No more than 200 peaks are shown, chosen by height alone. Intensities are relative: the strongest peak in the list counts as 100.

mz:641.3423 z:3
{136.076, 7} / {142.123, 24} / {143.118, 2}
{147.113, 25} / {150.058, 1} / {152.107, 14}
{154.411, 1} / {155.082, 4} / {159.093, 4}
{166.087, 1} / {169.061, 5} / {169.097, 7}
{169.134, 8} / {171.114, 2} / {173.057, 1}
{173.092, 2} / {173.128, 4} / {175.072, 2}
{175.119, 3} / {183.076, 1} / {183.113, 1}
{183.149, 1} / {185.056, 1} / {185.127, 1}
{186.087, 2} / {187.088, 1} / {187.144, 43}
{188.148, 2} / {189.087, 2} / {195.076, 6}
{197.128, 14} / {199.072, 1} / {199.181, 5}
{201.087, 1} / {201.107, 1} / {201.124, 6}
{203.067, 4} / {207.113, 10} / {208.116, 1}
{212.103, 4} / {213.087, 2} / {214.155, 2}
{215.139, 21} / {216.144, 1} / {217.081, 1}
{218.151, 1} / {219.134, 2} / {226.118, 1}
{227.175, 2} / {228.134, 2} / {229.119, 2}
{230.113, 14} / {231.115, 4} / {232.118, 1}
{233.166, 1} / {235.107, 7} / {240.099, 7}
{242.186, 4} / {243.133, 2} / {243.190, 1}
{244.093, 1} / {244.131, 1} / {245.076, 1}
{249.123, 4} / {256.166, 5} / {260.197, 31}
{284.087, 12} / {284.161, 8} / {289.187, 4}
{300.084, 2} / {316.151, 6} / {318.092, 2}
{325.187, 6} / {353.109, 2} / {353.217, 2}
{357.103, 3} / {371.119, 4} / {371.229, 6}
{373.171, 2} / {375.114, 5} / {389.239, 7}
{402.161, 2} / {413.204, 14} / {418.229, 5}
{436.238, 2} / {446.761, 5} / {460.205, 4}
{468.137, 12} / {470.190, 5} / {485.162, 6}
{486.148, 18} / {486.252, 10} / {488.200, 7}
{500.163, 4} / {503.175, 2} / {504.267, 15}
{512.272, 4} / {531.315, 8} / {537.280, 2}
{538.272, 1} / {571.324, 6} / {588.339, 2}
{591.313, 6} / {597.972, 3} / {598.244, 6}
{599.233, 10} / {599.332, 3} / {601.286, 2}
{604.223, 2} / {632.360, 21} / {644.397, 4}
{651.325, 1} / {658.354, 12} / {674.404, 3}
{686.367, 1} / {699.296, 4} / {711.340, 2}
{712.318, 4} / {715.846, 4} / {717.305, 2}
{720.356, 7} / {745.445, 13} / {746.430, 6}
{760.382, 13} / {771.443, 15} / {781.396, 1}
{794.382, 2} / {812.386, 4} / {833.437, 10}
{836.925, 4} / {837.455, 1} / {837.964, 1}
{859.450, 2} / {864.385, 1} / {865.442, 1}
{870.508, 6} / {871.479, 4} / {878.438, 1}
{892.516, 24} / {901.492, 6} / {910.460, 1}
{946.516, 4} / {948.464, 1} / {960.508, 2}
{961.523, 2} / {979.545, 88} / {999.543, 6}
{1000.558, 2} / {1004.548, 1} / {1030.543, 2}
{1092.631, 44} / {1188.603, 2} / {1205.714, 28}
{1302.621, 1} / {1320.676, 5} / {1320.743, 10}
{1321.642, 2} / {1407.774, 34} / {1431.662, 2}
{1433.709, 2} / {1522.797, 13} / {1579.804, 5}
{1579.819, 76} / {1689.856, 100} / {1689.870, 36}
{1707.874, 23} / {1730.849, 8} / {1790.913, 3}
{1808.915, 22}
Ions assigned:
147.113 y1 +K
260.197 y2 +I
389.239 y3 +E
504.267 y4 +D
632.360 y5 +K
745.445 y6 +L
892.516 y7 +F
446.761 y7^2+
979.545 y8 +S
1092.631 y9 +L
1205.714 y10 +L
1320.743 y11 +D
1407.774 y12 +S
1522.797 y13 +D
1579.819 y14 +G
1707.874 y15 +Q
1808.915 y16 +T
215.139 b2 +LT
717.305 b7
242.186 y2-18
371.229 y3-18
486.252 y4-18
1689.870 y15-18
1790.913 y16-18
197.128 b2-18
325.187 b3-18
699.296 b7-18
812.386 b8-18
187.144 a2
173.057 int. GD
173.128 int. LS-28
175.072 int. DS-28
183.113 int. LS-18
185.056 int. DS-18
186.087 int. QG
199.181 int. LL-28
201.124 int. LS
203.067 int. DS
207.113 int. SF-28
212.103 int. TQ-18
217.081 int. DE-28
227.175 int. LL
229.119 int. DL
230.113 int. TQ
235.107 int. SF
243.133 int. EI
244.131 int. KD
245.076 int. DE
300.084 int. DSD-18
316.151 int. SDL
318.092 int. DSD
373.171 int. KDE
375.114 int. GDSD
402.161 int. TQGD
188.148 a2 isotope
208.116 int. SF-28 isotope
216.144 b2 isotope
231.115 int. TQ isotope
232.118 int. TQ 2nd isotope
243.190 y2-18 isotope
Suggested sequence: LTQGDSDLLSFLKDEIK
Confidence in the match: 99%
PTMs: none | Elemental formula: C85H140N20O30 | Calculated monoisotopic mass: 1921.0044 Da | Mass error: +0.3 ppm | Matched intensity: 57% | Species: Nematostella vectensis

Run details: Source species: Nematostella vectensis. The proteins were cleaved with trypsin. Note that the instrument was Q Exactive. Fragment m/z values are singly charged equivalents where a charge could be assigned, and as recorded otherwise.